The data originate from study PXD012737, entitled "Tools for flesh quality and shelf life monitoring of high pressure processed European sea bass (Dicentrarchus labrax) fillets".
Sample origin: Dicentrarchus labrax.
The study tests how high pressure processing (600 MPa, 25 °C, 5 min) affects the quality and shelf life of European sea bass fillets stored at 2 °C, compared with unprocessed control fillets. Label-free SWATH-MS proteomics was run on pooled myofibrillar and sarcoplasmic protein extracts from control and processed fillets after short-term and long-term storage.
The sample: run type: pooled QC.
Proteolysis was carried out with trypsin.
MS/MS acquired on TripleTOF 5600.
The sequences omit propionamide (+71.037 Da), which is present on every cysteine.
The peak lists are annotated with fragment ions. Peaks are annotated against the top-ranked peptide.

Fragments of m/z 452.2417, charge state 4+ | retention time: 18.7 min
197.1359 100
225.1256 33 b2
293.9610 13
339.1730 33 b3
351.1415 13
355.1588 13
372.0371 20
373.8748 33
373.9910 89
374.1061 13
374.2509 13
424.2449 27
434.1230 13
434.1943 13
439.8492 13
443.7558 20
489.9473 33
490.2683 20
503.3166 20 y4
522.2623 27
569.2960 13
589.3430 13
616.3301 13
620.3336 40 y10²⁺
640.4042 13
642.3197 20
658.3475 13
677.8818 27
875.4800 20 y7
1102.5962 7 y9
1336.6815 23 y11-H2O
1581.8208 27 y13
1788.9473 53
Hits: {"[Gln->pyro-Glu]-QLNIDHLNEDKLKDK": "highly likely"}
Chemical formula: C78H128N22O27; Calculated monoisotopic mass: 1804.9319 Da; Precursor error: +3.2 ppm; Share of listed intensity explained: 24%; Bond coverage: 6 of 14; Measured neutral mass: 1804.938 Da; Order not fixed by the main ion series: Q1-L2, I4-D5, L7-N8, E9-K11, L12-K15